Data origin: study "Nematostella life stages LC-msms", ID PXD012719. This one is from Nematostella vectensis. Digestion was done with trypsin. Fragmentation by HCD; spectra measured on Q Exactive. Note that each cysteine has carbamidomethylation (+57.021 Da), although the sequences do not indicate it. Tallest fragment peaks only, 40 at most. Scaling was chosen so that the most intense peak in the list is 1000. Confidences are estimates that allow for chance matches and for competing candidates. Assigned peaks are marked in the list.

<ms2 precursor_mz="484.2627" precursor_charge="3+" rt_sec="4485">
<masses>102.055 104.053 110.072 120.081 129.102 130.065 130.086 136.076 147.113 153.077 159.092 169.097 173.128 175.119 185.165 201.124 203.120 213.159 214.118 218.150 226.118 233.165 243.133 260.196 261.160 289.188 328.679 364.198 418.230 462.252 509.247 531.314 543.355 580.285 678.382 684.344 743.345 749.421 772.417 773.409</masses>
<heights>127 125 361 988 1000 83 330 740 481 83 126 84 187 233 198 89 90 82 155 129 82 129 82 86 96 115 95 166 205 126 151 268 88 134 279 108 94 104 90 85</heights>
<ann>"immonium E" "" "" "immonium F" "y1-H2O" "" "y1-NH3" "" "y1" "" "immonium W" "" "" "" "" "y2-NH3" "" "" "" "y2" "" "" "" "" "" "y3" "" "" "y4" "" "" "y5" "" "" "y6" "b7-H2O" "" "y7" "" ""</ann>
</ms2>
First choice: KWSAAGTAFLEAAK
Certainty: high, 99%
Modified residues: none
Precursor mass error: +3.2 ppm
Matched intensity: 53%
Bonds covered: 7 of 13
Source protein: Alpha-soluble NSF attachment protein (NEMVEDRAFT_v1g174745, A7SV93)
Protein's organism: Nematostella vectensis
Precursor neutral mass: 1449.766 Da
Order not shown by the fragments: K1-T7